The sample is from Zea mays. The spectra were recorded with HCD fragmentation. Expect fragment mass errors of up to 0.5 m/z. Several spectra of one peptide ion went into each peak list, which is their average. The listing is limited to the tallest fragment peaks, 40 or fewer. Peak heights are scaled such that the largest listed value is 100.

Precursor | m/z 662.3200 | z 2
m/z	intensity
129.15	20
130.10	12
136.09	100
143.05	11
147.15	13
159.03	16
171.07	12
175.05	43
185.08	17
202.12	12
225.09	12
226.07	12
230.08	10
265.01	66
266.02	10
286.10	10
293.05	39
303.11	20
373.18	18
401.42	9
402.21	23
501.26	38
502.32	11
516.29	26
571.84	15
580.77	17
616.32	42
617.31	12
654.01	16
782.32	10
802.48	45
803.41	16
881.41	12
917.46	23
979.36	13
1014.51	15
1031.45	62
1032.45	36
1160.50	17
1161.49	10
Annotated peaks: 159.03 (imm W) | 175.05 (y1) | 265.01 (a2) | 286.10 (y2-NH3) | 293.05 (b2) | 303.11 (y2) | 402.21 (y3) | 501.26 (y4) | 502.32 (y4 iso1) | 516.29 (y8++) | 571.84 (y9-H2O++) | 580.77 (y9++) | 616.32 (y5) | 617.31 (y5 iso1) | 802.48 (y6) | 803.41 (y6 iso1) | 917.46 (y7) | 1014.51 (y8-NH3) | 1031.45 (y8) | 1032.45 (y8 iso1) | 1160.50 (y9) | 1161.49 (y9 iso1)
Plausible peptides: {"YENDWDVVKR": 0.99}
PTMs: none
Elemental formula: C59H86N16O19
Calculated mass: 1322.6255 Da
Backbone bonds with an ion: 9 of 9
Order not fixed by the main ion series: none